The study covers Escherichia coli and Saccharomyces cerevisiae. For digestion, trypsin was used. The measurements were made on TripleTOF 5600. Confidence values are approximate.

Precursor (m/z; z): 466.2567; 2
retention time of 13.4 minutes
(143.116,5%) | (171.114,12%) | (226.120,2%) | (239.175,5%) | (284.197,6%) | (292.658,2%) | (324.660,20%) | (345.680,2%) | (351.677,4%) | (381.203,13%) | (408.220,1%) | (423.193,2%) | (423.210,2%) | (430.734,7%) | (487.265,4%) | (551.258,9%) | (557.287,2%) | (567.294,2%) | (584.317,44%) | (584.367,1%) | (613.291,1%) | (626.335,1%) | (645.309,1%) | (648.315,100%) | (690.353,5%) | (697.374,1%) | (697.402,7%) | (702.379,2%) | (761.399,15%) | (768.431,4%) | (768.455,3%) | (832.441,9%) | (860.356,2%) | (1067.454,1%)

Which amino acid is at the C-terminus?
The residue is arginine (R).

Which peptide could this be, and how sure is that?
* VALPQM(ox)TR (secure, 99%)

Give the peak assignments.
143.12 [a2], 171.11 [b2], 226.12 [int. PQ], 284.20 [b3], 324.66 [y5++], 381.20 [y6++], 423.21 [y3], 487.27 [y4-CH4SO], 551.26 [y4], 584.32 [y5-CH4SO], 648.32 [y5], 697.40 [y6-CH4SO], 761.40 [y6], 832.44 [y7]

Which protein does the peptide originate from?
Adrenodoxin homolog, mitochondrial (YAH1, Q12184, Saccharomyces cerevisiae), residues 157 to 164.